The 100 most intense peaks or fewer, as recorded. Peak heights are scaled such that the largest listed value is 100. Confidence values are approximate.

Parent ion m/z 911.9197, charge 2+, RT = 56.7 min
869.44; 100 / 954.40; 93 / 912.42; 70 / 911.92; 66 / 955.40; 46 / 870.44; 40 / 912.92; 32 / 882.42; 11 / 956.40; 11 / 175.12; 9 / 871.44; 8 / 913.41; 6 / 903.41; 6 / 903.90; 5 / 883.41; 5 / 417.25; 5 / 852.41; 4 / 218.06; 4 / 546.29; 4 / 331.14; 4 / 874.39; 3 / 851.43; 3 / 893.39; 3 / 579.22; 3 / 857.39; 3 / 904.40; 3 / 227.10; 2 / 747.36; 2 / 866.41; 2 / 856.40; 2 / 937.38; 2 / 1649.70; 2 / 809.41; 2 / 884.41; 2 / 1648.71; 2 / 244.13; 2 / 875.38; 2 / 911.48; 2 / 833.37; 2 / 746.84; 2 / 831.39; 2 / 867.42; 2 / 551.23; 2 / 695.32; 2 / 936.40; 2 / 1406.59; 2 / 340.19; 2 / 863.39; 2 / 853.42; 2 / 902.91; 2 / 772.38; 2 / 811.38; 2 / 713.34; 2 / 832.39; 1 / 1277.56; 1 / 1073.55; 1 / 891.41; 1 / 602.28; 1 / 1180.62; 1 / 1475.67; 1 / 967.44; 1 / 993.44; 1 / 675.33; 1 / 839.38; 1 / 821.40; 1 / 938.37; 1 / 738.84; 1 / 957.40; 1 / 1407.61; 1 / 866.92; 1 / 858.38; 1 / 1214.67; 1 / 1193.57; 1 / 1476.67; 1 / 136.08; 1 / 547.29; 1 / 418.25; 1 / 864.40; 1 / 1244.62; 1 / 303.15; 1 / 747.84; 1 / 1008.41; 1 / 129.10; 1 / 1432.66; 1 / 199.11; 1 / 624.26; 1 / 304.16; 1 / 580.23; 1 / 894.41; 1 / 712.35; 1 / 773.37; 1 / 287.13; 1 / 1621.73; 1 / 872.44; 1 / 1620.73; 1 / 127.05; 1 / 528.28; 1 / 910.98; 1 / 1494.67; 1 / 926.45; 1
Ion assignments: y1 +R = 175.12, y2 +E = 304.16, y3 +L = 417.25, y4 +E = 546.29, y5 +E = 675.33, y6 +P = 772.38, y7 +P = 869.44, y10 +IFD = 1244.62, y12 2+ +PE[Cation:Na] = 746.84, b2 +C[Carbamidomethyl]G = 218.06, b3 +L = 331.14, b5 +PE[Cation:Na] = 579.22, b7 +IF = 839.38, b8 +D = 954.40, b11 +PPE = 1277.56, b12 +E = 1406.59, b14 +LE = 1648.71, y2-NH3 = 287.13, y4-H2O = 528.28, y7-H2O = 851.43, y7-NH3 = 852.41, y8-NH3 = 967.44, y12-NH3 = 1475.67, b8-H2O = 936.40, a3 = 303.15, a5 = 551.23, a7 = 811.38, precursor-H2O 2+ = 902.91, precursor-NH3 2+ = 903.41, precursor 2+ = 911.92, internal PE-CO = 199.11, internal PE = 227.10, internal PE[Cation:Na]IFD = 624.26, internal PPEELE = 695.32, y3 M+1 = 418.25, y4 M+1 = 547.29, b5 M+1 = 580.23, y7-NH3 M+1 = 853.42, y7 M+1 = 870.44, y7 M+2 = 871.44, y7 M+3 = 872.44, precursor-NH3 2+ M+1 = 903.90, precursor-NH3 2+ M+2 = 904.40, precursor 2+ M+1 = 912.42, precursor 2+ M+2 = 912.92, precursor 2+ M+3 = 913.41, b8 M+1 = 955.40, b8 M+2 = 956.40, b8 M+3 = 957.40, y12-NH3 M+1 = 1476.67, b14 M+1 = 1649.70
Likeliest peptide: C[Carbamidomethyl]GLPEIFDPPEELER + a sodium ion in place of a proton (+21.982 Da) (site open)
Probability correct: 90%
Protein match: NAD-dependent protein deacylase sirtuin-6 (SIRT6, Q8N6T7); Protein positions: 18-32; Measured neutral mass: 1821.825 Da

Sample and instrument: Sampled organism(s): Homo sapiens. Sample details: strain: HEK293T; material: cells; treatment: paclitaxel (mitotic arrest); time: mitosis; medium: DMEM with 10% fetal bovine serum; extract: anti-FLAG immunoprecipitation, in-gel digest. The digest was prepared with trypsin. Setup: Q Exactive HF, HCD.